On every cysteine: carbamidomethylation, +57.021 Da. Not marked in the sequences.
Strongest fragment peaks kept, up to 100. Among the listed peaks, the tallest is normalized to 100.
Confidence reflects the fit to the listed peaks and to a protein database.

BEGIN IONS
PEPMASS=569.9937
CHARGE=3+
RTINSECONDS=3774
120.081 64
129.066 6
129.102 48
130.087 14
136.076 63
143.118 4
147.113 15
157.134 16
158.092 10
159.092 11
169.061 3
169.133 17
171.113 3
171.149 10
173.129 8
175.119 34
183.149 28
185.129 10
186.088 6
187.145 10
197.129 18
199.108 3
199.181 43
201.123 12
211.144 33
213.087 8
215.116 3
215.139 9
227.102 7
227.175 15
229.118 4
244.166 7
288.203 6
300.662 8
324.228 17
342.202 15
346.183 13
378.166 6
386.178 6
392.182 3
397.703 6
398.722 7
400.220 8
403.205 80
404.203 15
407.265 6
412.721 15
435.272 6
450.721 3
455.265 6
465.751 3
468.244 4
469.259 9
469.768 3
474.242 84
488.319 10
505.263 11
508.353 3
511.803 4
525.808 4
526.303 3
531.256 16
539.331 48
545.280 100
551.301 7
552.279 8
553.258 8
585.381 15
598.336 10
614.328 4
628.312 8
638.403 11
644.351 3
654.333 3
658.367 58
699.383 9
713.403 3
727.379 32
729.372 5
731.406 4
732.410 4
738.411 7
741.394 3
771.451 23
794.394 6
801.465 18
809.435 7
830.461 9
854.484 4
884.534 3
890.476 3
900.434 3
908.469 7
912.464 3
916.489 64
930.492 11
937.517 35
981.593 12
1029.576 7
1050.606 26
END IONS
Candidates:
* MKDGVPVPLIIAAGGGGR	almost certain
Chemical formula: C75H130N22O21S; Calculated monoisotopic mass: 1706.9502 Da; Share of listed intensity explained: 42%; Bond coverage: 11 of 17; Measured neutral mass: 1706.959 Da; Residues the ladder does not order: M1-V5
Identified fragments: y1 175.119; y4 346.183; y5 403.205; y6 474.242; y7 545.280; y8 658.367; y9 771.451; y10 884.534; y11 981.593; b5 531.256; b6 628.312; b7 727.379; b8^2+ 412.721; b9 937.517; b9^2+ 469.259; b10 1050.606; b10^2+ 525.808; y1-17 158.092; y2-17 215.116; y5-17 386.178; b8-17^2+ 404.203; a7 699.383; prec^2+ 854.484; internal AGG 186.088; internal PLI 324.228; internal KDGV 400.220; internal PVPL 407.265; internal PLIIA 508.353

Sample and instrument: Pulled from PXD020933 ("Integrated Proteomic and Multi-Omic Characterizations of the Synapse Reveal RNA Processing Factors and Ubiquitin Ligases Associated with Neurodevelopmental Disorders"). Species in the dataset: Homo sapiens and Mus musculus. Recorded for this sample: strain: hiPSC-derived induced neurons; material: induced neurons; time: 3 weeks; extract: postsynaptic density fraction. Protein digestion was performed with trypsin. Instrument: Q Exactive; fragmentation: HCD.